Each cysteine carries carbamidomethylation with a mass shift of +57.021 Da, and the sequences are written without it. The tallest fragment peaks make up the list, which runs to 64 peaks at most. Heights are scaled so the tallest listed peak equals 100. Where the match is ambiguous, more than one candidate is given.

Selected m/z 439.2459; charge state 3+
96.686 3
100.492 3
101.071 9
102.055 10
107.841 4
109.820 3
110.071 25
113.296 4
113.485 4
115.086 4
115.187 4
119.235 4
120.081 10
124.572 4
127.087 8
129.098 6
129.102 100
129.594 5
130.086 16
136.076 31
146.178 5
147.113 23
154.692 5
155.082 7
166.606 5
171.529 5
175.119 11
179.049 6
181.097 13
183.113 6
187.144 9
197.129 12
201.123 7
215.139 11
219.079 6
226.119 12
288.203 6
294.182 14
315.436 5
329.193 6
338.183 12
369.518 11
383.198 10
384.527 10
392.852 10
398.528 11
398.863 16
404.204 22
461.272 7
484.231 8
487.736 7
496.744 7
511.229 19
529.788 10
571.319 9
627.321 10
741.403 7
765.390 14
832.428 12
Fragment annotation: -
Ranked matches: no confident match
Neutral mass: 1314.716 Da

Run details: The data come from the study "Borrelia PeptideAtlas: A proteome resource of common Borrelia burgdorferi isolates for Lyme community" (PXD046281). The sample was sourced from Borreliella burgdorferi. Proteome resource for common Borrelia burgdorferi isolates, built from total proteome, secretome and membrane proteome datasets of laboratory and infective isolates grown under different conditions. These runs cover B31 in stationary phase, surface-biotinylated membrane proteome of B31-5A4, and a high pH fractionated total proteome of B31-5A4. Experimental condition: run type: fraction series; strain: B31-5A4; extract: total proteome, high pH reversed-phase fractionation; fraction: fraction 12.